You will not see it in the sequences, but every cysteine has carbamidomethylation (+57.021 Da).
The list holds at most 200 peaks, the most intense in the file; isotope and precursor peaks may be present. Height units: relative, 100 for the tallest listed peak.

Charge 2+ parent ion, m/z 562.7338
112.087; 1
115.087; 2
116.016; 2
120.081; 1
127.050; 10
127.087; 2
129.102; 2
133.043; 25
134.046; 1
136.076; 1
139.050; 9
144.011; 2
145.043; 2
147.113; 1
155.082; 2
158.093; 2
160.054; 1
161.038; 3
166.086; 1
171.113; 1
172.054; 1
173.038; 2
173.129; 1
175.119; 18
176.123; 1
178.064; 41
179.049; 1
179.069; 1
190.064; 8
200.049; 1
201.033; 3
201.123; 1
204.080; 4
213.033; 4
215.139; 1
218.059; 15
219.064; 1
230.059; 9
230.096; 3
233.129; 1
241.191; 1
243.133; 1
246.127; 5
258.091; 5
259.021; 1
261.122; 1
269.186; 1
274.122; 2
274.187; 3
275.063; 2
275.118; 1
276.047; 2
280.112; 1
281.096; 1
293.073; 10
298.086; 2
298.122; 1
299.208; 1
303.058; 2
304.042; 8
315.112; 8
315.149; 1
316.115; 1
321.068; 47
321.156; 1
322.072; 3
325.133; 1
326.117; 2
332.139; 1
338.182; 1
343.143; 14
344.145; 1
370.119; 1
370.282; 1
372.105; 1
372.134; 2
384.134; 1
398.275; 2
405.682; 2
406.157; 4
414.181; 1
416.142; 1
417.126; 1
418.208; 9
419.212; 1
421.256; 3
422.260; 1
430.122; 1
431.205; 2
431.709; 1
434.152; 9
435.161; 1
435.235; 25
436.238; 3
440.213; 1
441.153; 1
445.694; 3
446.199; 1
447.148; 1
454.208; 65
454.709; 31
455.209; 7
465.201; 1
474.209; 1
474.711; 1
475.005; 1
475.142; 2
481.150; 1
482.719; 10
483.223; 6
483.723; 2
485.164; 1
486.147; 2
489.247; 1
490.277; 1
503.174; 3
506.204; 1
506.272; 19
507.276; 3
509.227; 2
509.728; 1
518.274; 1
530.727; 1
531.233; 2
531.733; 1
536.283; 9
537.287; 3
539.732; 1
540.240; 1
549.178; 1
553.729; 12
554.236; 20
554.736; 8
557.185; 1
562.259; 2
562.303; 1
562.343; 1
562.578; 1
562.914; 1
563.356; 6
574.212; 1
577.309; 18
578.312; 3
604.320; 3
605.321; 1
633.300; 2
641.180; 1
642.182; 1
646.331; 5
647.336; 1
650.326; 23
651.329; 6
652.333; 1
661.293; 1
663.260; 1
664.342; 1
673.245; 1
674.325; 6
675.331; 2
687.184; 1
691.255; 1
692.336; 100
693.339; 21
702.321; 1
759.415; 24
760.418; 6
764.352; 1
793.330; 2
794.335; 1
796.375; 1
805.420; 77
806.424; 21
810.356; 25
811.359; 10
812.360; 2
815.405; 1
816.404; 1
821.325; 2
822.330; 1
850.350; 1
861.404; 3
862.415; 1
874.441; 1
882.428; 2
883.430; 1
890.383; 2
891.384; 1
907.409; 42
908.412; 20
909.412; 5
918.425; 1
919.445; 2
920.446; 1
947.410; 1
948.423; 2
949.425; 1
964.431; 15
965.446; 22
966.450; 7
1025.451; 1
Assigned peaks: y1+ = 175.12; y2+ = 274.19; y3+ = 421.26; y4+ = 536.28; y5+ = 650.33; y6+ = 810.36; y6++ = 405.68; y7+ = 907.41; y7++ = 454.21; y8+ = 964.43; y8++ = 482.72; b2+ = 218.06; b3+ = 315.11; b4+ = 475.14; y1-NH3+ = 158.09; y4-H2O+ = 518.27; y5-NH3+ = 633.30; y6-NH3+ = 793.33; y7-NH3+ = 890.38; y7-NH3++ = 445.69; y8-NH3+ = 947.41; y8-NH3++ = 474.21; b2-H2O+ = 200.05; b6-NH3+ = 687.18; a1+ = 133.04; a2+ = 190.06; a4+ = 447.15; prec-H2O++ = 553.73; internal-PCN = 372.13; imm R-NH3 = 112.09; imm F = 120.08; a1+ M+1 = 134.05; y1+ M+1 = 176.12; b2+ M+1 = 219.06; b3+ M+1 = 316.12; y3+ M+1 = 422.26; y7-NH3++ M+1 = 446.20; y7++ M+1 = 454.71; y7++ M+2 = 455.21; y8-NH3++ M+1 = 474.71; y8++ M+1 = 483.22; y8++ M+2 = 483.72; y4+ M+1 = 537.29; y5+ M+1 = 651.33; y5+ M+2 = 652.33; y6-NH3+ M+1 = 794.34; y6+ M+1 = 811.36; y6+ M+2 = 812.36; y7-NH3+ M+1 = 891.38; y7+ M+1 = 908.41; y7+ M+2 = 909.41
Putative peptide: CGPCNS(+27.99)FVR
Reliability: highly likely, 90%
Error: -0.8 ppm; Bond coverage: 8 of 8; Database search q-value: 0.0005; Protein: Keratin, type I cuticular Ha1 (KRT31, Q15323); Protein positions: 408-416; Species: Homo sapiens; Measured neutral mass: 1123.453 Da; Order not shown by the fragments: none

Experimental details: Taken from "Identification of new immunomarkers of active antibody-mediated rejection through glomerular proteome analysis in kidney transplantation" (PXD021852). organism=Homo sapiens. Conditions of this sample: material: laser-microdissected glomeruli from FFPE kidney allograft biopsy. Enzymatic digestion was performed using trypsin. Mass spectrometer: Orbitrap Fusion Lumos.